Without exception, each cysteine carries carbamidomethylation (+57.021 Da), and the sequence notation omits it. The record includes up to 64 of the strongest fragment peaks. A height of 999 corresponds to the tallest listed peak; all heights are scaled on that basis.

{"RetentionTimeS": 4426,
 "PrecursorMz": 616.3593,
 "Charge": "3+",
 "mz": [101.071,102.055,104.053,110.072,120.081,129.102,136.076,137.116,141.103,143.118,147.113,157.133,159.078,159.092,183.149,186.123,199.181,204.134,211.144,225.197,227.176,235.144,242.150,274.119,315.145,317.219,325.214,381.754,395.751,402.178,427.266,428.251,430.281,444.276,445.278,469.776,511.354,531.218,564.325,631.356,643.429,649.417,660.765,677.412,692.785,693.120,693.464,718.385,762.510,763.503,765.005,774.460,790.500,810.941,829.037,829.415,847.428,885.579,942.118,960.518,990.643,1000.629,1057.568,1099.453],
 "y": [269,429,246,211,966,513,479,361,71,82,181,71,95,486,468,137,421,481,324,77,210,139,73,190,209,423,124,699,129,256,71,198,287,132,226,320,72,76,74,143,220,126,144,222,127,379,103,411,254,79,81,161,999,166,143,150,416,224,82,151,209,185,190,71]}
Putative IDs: {"ILIRFFPLESWQIGK": 0.99}
PTMs: none | Monoisotopic mass: 1846.0505 Da | Error: +3.0 ppm | Backbone bonds with an ion: 11 of 14 | Taxon: Homo sapiens | Measured neutral mass: 1846.056 Da | Order taken from the database: I3-F5
Assignments: b6 (790.500) | imm. F (120.081) | y1-18 (129.102) | imm. W (159.092) | y2 (204.134) | PL-28 internal (183.149) | imm. E (102.055) | y3 (317.219) | a2 (199.181) | y7 (847.428) | y6 (718.385) | PL internal (211.144) | imm. Q (101.071) | SWQ internal (402.178) | y4 (445.278) | b5 (643.429) | b2 (227.176) | WQ internal (315.145) | y4-17 (428.251) | SW internal (274.119) | y9 (1057.568) | b8 (1000.629) | y1 (147.113) | y13^2+ (810.941) | y8 (960.518) | y7-18 (829.415) | y5 (631.356) | y2-18 (186.123) | b7^2+ (444.276) | b6^2+ (395.751) | ESWQ internal (531.218) | QI internal (242.150) | y4-18 (427.266)

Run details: The sample analysed here came from Homo sapiens. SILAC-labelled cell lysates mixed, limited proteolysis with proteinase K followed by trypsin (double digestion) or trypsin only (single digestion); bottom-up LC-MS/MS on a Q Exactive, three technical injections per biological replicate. Experimental condition: strain: MCF-7; material: cell lysate; method: SILAC, Q Exactive; silac pair: MCF-7 vs MCF-7 control. The digesting enzyme was trypsin. The fragmentation method was HCD.